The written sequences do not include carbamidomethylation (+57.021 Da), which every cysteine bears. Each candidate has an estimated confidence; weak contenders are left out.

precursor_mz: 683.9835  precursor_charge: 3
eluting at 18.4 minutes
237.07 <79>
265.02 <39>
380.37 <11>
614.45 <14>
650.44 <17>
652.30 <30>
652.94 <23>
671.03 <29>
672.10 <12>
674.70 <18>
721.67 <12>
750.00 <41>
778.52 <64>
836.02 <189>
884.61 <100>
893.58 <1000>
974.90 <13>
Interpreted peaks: a2+ 237.07, b2+ 265.02, y12++ 671.03, y14++ 750.00, y15++ 778.52, y16++ 836.02, y17-H2O++ 884.61, y17++ 893.58
Call: TYDN(+0.98)GGTITYNSGLSSDRK
Estimated probability: 0.85
Could also be: none close
Modifications: deamidation on N4
Calculated monoisotopic mass: 2048.9287 Da
Precursor mass error: -0.0 ppm
Backbone bonds with an ion: 5 of 18
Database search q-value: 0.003
From protein: Clostridial hydrophobic W (FXB42_00070, A0A5D0WVC5)
Location: 458-476
Order not shown by the fragments: T1-Y2, G6-T7, I8-K19

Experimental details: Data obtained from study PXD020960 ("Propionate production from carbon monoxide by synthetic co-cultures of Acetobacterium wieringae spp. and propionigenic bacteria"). The study's record names Acetobacterium wieringae and Anaerotignum neopropionicum DSM 3847. Sample details: strain: Acetobacterium wieringae strain JM + Anaerotignum neopropionicum DSM 3847; material: cell pellet; treatment: carbon monoxide with 20 mM acetate; medium: basal medium with 1 mM formate, 0.1 g/L yeast extract, 20 mM acetate, CO/N2/CO2 (50:30:20) headspace; time: day 4; extract: SDS lysate, in-gel trypsin digest; fraction: gel slice 2. Peptides were produced with trypsin as the protease. Fragmentation: CID; instrument: LTQ Orbitrap. Fragment m/z values are accurate only to about 0.5.